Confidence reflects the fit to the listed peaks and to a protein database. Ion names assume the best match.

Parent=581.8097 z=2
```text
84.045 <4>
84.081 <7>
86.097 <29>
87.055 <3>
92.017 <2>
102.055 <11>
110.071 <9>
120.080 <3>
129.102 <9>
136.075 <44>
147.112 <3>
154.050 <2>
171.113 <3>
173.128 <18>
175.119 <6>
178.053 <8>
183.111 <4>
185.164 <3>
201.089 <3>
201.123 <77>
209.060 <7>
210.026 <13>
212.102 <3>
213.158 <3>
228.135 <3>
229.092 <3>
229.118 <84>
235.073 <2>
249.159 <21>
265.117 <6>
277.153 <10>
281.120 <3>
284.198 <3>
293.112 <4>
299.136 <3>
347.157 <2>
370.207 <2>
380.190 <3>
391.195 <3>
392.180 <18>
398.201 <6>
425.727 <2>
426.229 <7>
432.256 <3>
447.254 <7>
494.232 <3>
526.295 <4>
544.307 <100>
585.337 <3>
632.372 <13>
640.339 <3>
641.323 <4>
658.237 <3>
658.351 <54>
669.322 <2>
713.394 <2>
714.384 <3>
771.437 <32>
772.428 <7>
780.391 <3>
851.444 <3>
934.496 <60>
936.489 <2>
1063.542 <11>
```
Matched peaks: 147.112: y(1), 447.254: y(5), 544.307: y(6), 658.351: y(7), 771.437: y(8), 934.496: y(9), 1063.542: y(10), 229.118: b(2), 392.180: b(3), 129.102: y(1)-H2O, 526.295: y(6)-H2O, 640.339: y(7)-H2O, 641.323: y(7)-NH3, 201.123: a(2), 212.102: NP internal, 228.135: LN internal, 249.159: YL-CO internal, 265.117: EY-CO internal, 277.153: YL internal, 293.112: EY internal, 299.136: PGGS internal, 391.195: YLN internal, 398.201: PGGSV internal, 84.045: imm(E-H2O), 84.081: imm(K-NH3), 86.097: imm(L/I), 87.055: imm(N), 102.055: imm(E), 136.075: imm(Y)
Candidate sequences: {"VEYLNPGGSVK": "99%"}
Mods: none; Molecular formula: C52H83N13O17; Monoisotopic mass: 1161.6030 Da; Precursor mass error: +1.6 ppm; Share of listed intensity explained: 80%; Bonds covered: 7 of 10; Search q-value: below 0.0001; Observed mass: 1161.605 Da; Stretches of unproven order: G7-V10

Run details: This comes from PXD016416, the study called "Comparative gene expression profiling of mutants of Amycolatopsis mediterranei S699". This sample is of Amycolatopsis mediterranei S699 origin. Sample conditions: material: cells. Digestion: trypsin. Source instrument: Q Exactive.